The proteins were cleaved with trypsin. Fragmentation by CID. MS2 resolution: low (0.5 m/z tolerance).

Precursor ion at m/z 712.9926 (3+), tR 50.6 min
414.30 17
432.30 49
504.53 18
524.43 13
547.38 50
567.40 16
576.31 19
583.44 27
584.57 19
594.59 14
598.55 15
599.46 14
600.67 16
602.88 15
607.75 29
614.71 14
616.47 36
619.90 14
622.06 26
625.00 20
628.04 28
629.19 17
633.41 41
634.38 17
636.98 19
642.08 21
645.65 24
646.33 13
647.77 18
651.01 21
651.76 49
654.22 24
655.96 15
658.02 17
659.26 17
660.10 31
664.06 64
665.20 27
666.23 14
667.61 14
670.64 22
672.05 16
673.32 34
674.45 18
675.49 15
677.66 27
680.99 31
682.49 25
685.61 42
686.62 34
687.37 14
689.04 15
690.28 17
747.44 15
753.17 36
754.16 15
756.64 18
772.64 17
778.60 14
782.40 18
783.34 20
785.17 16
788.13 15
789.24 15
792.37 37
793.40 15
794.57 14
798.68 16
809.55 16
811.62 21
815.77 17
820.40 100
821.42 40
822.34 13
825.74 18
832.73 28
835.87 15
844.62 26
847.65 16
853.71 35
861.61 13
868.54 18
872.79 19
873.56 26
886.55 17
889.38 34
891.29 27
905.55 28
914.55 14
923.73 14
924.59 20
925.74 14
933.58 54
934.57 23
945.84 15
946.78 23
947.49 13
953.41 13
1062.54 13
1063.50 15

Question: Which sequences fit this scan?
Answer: (-17.03)-QYDNEKKWELIC(+57.02)DQER
Estimated probability: 0.99

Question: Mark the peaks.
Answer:
414.30 y3-H2O
432.30 y3
547.38 y4
602.88 b9++
625.00 y9++
633.41 b5
634.38 b5 isotope
689.04 y10++
753.17 y11++
820.40 y6
821.42 y6 isotope
853.71 b13++
889.38 b7
933.58 y7
934.57 y7 isotope
1062.54 y8